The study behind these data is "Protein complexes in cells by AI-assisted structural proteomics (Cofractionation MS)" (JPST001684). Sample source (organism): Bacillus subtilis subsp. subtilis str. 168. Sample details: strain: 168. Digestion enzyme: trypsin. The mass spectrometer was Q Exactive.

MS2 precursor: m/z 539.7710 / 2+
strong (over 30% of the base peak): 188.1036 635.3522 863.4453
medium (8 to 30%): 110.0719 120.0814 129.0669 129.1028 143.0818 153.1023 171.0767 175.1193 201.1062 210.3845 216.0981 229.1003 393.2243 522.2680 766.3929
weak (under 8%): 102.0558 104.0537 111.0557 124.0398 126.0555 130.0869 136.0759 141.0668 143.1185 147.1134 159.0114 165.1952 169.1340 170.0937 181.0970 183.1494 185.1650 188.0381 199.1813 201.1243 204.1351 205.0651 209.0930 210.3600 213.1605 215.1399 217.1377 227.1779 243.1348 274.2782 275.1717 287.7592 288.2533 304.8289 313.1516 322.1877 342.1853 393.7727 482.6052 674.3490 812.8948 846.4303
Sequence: NTPMLEAFR
Match confidence: 0.99
Molecular formula: C47H75N13O14S
Calculated mass: 1077.5277 Da
Error: -0.2 ppm
Cleavages seen: 7 of 8
Protein match: Cell division protein FtsZ (ftsZ, P17865)
Position in protein: 176-184
Organism: Bacillus subtilis
Order not fixed by the main ion series: N1-T2
Fragment assignments: Imm-E (102.06), Imm-M (104.05), Imm-F (120.08), y1 (175.12), a2 (188.10), int(PM-CO) (201.11), int(LE-CO) (215.14), b2 (216.10), int(PM) (229.10), int(LE) (243.13), b3 (313.15), y2 (322.19), int(PML) (342.19), y3 (393.22), y4 (522.27), y5 (635.35), y6 (766.39), y7 (863.45)